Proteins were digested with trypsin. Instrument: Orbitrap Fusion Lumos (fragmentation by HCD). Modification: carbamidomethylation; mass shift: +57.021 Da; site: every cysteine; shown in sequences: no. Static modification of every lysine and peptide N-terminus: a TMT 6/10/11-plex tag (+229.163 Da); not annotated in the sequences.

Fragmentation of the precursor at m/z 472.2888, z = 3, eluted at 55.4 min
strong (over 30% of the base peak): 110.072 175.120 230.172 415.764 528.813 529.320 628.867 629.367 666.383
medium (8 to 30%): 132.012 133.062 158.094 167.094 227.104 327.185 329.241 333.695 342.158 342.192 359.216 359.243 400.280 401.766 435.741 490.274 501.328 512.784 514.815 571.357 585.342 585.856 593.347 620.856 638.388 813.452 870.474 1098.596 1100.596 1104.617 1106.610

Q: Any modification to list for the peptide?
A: No, nothing to report.

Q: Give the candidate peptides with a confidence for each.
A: ENKPELAR
Chance of being right: 98%
Alternative assignments: none in contention

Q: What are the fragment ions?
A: 158.094 = y1-NH3, 175.120 = y1, 230.172 = intact tag, 359.216 = b1, 359.243 = y3, 415.764 = b3 2+, 528.813 = b5 2+, 585.342 = y5

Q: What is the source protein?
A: Methyl-accepting chemotaxis sensory transducer (Dhaf_2177, B8FSK0), residues 445 to 452.